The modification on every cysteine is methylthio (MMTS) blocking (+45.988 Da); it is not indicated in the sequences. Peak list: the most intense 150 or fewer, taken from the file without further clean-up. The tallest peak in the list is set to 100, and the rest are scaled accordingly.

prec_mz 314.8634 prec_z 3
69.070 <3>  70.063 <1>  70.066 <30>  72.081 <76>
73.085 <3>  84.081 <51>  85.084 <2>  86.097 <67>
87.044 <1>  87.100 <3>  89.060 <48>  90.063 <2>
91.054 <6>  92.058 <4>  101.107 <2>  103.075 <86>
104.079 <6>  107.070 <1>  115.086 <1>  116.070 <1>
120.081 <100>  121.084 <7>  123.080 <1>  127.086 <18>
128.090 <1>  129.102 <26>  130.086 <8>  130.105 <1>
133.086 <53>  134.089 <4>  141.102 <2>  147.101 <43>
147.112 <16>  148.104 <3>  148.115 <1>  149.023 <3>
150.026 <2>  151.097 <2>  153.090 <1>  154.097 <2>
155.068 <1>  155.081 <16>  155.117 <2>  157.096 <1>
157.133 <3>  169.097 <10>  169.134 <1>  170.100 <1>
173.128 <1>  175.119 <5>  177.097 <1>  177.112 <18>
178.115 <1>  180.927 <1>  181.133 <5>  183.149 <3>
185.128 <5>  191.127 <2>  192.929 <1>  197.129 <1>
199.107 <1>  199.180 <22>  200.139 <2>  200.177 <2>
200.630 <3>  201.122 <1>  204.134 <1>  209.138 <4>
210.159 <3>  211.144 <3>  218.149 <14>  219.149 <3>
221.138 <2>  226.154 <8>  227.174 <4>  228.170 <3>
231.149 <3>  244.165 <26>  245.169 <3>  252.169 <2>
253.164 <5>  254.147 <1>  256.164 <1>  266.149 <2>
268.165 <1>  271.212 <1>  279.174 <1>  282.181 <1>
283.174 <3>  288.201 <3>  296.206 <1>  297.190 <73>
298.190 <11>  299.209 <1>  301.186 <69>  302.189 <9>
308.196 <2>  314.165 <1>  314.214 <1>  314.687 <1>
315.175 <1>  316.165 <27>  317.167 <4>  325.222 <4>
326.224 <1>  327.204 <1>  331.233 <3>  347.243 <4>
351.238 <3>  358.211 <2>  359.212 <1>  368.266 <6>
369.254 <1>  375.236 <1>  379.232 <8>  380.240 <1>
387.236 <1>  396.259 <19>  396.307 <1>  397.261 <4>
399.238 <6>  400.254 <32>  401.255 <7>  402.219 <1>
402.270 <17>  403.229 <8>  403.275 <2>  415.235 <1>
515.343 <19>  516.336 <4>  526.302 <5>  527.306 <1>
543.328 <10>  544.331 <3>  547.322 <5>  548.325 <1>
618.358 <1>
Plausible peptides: {"KVPAFVGPK": "99%"}
Formula: C46H75N11O10
Monoisotopic mass: 941.5698 Da
Precursor error: -1.6 ppm
Intensity explained: 47%
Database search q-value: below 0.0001
Neutral mass: 941.568 Da
Fragment annotation: 120.081 is immonium F; 72.081 is immonium V; 301.186 is y3; 84.081 is immonium K-NH3; 400.254 is y4; 70.066 is immonium P; 316.165 is internal PAF; 129.102 is y1-H2O; 244.165 is y2; 396.259 is b4; 147.112 is y1; 543.328 is b5; 302.189 is y3 isotope; 379.232 is b4-NH3; 130.086 is y1-NH3; 226.154 is y2-H2O; 121.084 is immonium F isotope; 401.255 is y4 isotope; 368.266 is a4; 547.322 is y5; 526.302 is b5-NH3; 397.261 is b4 isotope; 317.167 is internal PAF isotope; 325.222 is b3; 200.630 is y4 2+; 228.170 is b2; 210.159 is b2-H2O; 283.174 is y3-H2O; 211.144 is b2-NH3; 544.331 is b5 isotope; 73.085 is immonium V isotope; 245.169 is y2 isotope; 200.177 is a2; 308.196 is b3-NH3; 85.084 is immonium K-NH3 isotope; 101.107 is a1; 358.211 is y7 2+; 151.097 is y3 2+; 268.165 is internal VPA; 130.105 is y1-H2O isotope; 527.306 is b5-NH3 isotope; 618.358 is y6; 415.235 is internal VPAF; 548.325 is y5 isotope; 326.224 is b3 isotope; 254.147 is internal VGP; 148.115 is y1 isotope

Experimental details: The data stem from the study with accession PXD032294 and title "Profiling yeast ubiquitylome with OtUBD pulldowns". The sample was sourced from Saccharomyces cerevisiae. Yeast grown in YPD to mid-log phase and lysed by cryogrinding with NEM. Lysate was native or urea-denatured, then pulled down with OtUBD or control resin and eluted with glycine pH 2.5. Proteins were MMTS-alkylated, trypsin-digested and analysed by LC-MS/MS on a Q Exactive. Conditions of this sample: material: whole cell lysate, affinity pulldown eluate; medium: YPD; time: mid-exponential phase. Digestion was done with trypsin. Spectra were acquired on Q Exactive.